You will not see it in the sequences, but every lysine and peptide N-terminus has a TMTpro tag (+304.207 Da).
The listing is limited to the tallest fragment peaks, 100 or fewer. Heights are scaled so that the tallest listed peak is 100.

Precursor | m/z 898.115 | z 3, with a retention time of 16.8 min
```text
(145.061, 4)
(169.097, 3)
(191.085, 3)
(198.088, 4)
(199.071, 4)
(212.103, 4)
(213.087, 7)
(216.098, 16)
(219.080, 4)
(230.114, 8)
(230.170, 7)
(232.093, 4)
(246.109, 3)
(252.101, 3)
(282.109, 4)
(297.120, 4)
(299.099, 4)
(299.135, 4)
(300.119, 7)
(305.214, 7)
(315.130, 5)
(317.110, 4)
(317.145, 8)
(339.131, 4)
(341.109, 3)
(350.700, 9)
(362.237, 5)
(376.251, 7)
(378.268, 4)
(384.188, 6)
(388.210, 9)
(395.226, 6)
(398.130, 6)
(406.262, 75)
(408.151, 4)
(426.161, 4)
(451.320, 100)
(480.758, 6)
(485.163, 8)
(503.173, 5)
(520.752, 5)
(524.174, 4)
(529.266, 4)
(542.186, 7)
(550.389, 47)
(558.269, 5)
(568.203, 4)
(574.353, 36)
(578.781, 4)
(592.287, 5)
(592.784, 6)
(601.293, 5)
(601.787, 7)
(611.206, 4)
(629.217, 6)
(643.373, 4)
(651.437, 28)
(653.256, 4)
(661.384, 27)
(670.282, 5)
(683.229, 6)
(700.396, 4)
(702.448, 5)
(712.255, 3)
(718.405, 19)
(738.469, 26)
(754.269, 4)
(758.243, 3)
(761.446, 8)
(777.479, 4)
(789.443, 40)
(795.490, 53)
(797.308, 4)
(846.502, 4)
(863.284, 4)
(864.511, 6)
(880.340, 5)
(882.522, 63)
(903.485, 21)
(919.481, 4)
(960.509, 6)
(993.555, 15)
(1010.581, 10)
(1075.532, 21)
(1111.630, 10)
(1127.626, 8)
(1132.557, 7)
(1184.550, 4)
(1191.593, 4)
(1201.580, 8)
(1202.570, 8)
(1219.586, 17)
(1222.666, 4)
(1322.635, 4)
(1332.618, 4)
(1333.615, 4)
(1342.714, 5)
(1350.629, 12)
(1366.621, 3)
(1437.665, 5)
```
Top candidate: TPASGANGDGSM[Oxidation]SQTQSGSTVK, probability 0.99
Mods: oxidation on M12
Calculated monoisotopic mass: 2691.3267 Da
Share of listed intensity explained: 72%
Backbone bonds with an ion: 19 of 21
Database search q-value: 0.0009
Observed mass: 2691.323 Da
Peaks accounted for: 451.320 = y1; 550.389 = y2; 651.437 = y3; 738.469 = y4; 795.490 = y5; 882.522 = y6; 1010.581 = y7; 1111.630 = y8; 406.262 = b1; 574.353 = b3; 661.384 = b4; 718.405 = b5; 789.443 = b6; 903.485 = b7; 960.509 = b8; 1075.532 = b9; 1132.557 = b10; 1219.586 = b11; 1366.621 = b12; 777.479 = y5-18; 864.511 = y6-18; 993.555 = y7-17; 1222.666 = y9-17; 643.373 = b4-18; 700.396 = b5-18; 1201.580 = b11-18; 1202.570 = b11-17; 378.268 = a1; 761.446 = a6; 1191.593 = a11; 145.061 = internal-SG; 169.097 = internal-PA; 198.088 = internal-SQ-18; 212.103 = internal-QT-18; 216.098 = internal-SQ; 230.114 = internal-QT; 232.093 = internal-SGS; 246.109 = internal-GST; 299.135 = internal-SQT-18; 317.110 = internal-GDGS; 317.145 = internal-SQT; 384.188 = internal-PASGA; 305.214 = cleaved tag

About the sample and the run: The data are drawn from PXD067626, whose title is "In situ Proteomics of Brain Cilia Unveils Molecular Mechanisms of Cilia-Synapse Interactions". The analysed material came from Mus musculus. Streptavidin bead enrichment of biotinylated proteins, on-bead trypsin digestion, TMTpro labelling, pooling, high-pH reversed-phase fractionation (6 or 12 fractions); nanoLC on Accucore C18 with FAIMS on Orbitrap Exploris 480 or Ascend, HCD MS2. The sample: extract: streptavidin-enriched biotinylated proteins; fraction: fraction 4. Enzymatic digestion was performed using trypsin. Fragment ions were generated by HCD.